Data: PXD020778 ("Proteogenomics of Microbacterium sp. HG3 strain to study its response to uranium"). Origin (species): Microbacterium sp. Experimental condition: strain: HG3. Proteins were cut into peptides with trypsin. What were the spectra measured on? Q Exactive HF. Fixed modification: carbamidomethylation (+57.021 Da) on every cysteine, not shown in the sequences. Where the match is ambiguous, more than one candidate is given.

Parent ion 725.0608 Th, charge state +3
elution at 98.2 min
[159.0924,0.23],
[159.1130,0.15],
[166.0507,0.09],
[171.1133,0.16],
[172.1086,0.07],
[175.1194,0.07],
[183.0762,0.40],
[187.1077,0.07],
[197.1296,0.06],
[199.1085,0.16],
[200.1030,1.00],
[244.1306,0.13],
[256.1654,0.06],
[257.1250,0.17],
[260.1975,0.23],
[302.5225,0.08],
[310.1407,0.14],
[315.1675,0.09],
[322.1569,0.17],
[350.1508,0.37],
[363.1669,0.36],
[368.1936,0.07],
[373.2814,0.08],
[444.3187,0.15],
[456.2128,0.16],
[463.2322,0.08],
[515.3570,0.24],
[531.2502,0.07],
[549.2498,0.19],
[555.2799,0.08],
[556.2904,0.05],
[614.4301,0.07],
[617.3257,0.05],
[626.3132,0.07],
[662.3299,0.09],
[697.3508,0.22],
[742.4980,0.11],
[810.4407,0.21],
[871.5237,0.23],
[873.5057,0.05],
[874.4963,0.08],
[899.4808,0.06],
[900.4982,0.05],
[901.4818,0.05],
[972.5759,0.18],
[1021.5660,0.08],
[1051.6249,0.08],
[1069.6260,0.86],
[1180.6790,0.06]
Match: AQYWLSVGAQPTEQVAAILK, 0.99
Theoretical neutral mass: 2172.1579 Da | Precursor mass error: +1.2 ppm | Intensity explained: 80% | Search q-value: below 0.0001 | Observed mass: 2172.161 Da | Order not shown by the fragments: A1-Q2, S6-Q10, E13-Q14, L19-K20
What each peak is: 260.20 -> y2 | 373.28 -> y3 | 444.32 -> y4 | 515.36 -> y5 | 614.43 -> y6 | 871.52 -> y8 | 972.58 -> y9 | 1069.63 -> y10 | 200.10 -> b2 | 363.17 -> b3 | 549.25 -> b4 | 662.33 -> b5 | 1051.62 -> y10-H2O | 183.08 -> b2-NH3 | 172.11 -> a2 | 159.11 -> internal-SV-CO | 171.11 -> internal-VA | 187.11 -> internal-SV | 199.11 -> internal-PT | 244.13 -> internal-SVG | 256.17 -> internal-AAI | 257.13 -> internal-GAQ | 315.17 -> internal-SVGA | 322.16 -> internal-YW-CO | 350.15 -> internal-YW | 456.21 -> internal-QPTE | 463.23 -> internal-YWL | 555.28 -> internal-PTEQV | 626.31 -> internal-PTEQVA | 159.09 -> W immonium